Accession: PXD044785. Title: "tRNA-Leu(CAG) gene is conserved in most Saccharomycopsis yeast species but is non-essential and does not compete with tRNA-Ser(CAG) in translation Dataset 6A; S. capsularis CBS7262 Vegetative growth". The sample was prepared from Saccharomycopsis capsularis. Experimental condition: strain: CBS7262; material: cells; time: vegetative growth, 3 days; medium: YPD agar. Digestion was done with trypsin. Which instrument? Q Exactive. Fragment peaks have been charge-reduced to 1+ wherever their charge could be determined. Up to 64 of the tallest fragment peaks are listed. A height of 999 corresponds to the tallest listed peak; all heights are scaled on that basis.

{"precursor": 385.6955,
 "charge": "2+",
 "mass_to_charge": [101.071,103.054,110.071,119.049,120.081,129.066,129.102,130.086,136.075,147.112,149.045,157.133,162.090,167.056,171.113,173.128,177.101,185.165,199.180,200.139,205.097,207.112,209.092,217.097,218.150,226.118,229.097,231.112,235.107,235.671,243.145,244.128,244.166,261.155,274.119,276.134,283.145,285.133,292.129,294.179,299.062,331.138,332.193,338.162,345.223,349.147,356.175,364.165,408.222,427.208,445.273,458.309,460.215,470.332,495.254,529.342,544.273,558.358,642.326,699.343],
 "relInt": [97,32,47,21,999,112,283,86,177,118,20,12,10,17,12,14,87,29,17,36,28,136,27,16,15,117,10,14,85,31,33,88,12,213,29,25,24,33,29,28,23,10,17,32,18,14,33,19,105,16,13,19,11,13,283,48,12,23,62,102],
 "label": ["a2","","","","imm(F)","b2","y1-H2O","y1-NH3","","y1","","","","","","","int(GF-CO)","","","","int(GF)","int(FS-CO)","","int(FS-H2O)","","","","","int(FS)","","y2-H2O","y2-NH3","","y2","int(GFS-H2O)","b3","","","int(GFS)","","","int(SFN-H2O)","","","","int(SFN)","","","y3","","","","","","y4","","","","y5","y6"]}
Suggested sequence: AGFSFNK (almost certain)
Chemical formula: C36H51N9O10
Monoisotopic mass: 769.3759 Da
Share of listed intensity explained: 74%
Bonds covered: 6 of 6
Protein match: Uncharacterized protein (DASC09_050920, A0AAV5QSB0)
Stretches of unproven order: none